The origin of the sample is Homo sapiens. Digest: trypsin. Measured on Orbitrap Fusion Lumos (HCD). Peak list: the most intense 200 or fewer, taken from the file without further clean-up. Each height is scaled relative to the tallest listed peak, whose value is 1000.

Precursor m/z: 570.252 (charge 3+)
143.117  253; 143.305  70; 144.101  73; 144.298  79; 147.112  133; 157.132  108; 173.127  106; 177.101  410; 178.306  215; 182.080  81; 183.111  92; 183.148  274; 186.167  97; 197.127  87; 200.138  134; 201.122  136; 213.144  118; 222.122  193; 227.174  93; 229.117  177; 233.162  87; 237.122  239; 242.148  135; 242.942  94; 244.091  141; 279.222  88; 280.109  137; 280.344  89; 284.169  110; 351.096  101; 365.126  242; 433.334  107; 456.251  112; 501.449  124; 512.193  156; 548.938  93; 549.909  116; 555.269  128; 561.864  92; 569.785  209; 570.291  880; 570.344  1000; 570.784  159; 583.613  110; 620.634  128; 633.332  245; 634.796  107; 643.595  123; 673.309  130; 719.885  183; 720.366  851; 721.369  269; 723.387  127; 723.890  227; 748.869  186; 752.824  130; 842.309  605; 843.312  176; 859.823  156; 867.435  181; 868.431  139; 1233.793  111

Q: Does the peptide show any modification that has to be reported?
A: Yes - carbamidomethylation on the N-terminus and carbamidomethylation on C2.

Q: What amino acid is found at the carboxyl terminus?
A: Residue: lysine (K).

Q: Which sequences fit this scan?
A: [+57.0215]-FC[+57.0215]FSNEFSTFTHK
Match probability: 90%

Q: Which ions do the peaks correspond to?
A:
mz,ion
147.112,y1
177.101,a1
284.169,y2
365.126,b2
512.193,b3
633.332,y5
720.366,y6
721.369,y6 iso1
752.824,y12^2
842.309,b6
843.312,b6 iso1
867.435,y7
868.431,y7 iso1